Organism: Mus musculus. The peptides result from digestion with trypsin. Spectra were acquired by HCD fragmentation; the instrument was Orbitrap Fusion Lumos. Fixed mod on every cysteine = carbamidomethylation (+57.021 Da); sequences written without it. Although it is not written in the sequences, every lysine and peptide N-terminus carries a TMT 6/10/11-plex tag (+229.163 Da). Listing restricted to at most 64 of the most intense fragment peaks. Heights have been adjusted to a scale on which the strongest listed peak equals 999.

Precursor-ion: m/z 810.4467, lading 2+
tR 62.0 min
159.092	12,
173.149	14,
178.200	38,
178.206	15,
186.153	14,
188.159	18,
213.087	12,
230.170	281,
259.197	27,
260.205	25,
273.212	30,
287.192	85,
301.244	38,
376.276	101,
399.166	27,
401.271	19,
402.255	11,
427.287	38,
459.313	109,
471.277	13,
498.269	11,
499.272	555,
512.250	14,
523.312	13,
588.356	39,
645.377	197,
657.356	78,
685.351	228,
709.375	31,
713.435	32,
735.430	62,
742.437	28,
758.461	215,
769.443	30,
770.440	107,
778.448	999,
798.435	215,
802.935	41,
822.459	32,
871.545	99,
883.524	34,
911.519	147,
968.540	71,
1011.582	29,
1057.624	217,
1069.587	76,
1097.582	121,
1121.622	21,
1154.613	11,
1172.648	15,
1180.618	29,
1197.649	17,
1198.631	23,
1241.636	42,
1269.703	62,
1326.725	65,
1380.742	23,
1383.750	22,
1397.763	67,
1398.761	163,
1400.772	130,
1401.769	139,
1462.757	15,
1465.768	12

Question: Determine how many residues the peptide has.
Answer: 10 amino acid residues.

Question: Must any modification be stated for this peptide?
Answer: Reportable modification: yes; oxidation on M9.

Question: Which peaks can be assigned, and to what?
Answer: 376.276 (y1 +K); 523.312 (y2 +M(ox)); 709.375 (y4 +GE); 822.459 (y5 +L); 1121.622 (y7 +WI); 287.192 (b1 +G); 499.272 (b3 +PD); 685.351 (b4 +W); 798.435 (b5 +I); 911.519 (b6 +L); 968.540 (b7 +G); 1097.582 (b8 +E); 459.313 (y2-CH4SO); 588.356 (y3-CH4SO); 645.377 (y4-CH4SO); 758.461 (y5-CH4SO); 871.545 (y6-CH4SO); 1057.624 (y7-CH4SO); 1172.648 (y8-CH4SO); 1269.703 (y9-CH4SO); 1180.618 (b9-CH4SO); 259.197 (a1); 471.277 (a3); 657.356 (a4); 770.440 (a5); 883.524 (a6); 1069.587 (a8); 778.448 (precursor-CH4SO++); 399.166 (PDW internal); 512.250 (PDWI internal); 159.092 (immonium W); 230.170 (whole tag)

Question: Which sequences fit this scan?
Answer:
* GPDWILGEM(ox)K	0.99

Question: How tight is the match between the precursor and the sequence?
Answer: From the calculated m/z, 810.4470, an error of -0.4 ppm follows.